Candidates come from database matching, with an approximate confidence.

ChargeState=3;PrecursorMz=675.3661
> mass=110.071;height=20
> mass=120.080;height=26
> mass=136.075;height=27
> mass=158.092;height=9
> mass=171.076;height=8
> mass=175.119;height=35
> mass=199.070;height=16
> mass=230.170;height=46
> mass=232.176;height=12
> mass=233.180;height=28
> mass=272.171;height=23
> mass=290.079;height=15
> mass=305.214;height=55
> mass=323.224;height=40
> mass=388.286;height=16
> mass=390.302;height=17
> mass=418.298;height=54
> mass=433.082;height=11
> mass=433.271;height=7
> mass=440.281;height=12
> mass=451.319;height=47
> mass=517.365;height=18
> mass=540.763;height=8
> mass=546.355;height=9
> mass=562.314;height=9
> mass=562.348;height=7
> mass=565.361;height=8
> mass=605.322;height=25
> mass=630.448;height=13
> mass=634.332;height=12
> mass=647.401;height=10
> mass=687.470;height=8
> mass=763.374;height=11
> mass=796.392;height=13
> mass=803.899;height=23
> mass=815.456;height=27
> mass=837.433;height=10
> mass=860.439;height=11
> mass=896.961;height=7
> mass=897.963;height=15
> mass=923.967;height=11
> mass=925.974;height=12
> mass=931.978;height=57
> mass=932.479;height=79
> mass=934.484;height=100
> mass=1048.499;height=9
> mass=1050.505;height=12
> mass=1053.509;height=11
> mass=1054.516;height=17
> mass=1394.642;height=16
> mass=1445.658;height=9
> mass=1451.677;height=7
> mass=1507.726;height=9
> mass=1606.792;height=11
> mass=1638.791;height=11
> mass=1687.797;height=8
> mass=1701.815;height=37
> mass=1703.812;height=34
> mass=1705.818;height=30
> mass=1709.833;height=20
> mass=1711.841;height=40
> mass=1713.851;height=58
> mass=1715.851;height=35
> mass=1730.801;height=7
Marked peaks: 451.319 [y1 +K[+304.2071]] | 565.361 [y3 +GG] | 815.456 [y5 +SY] | 540.763 [y7(2+) +QD[+21.9819]] | 1394.642 [y10 +GQE] | 1507.726 [y11 +L] | 1606.792 [y12 +V] | 803.899 [y12(2+)] | 418.298 [b1 +[+304.2071]-I] | 517.365 [b2 +V] | 630.448 [b3 +L] | 687.470 [b4 +G] | 390.302 [a1] | 136.075 [Y immonium] | 305.214 [cleaved tag]
Suggested sequence: [+304.2071]-IVLGQEQDSYGGK[+304.2071] with a sodium ion in place of a proton (+21.982 Da); the site is not settled (high)
Source protein: Serum amyloid P-component (APCS, P02743)
Protein's organism: Homo sapiens

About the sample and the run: Origin (species): Homo sapiens. Protein digestion was performed with trypsin. Which instrument and fragmentation? Orbitrap Exploris 480 and HCD.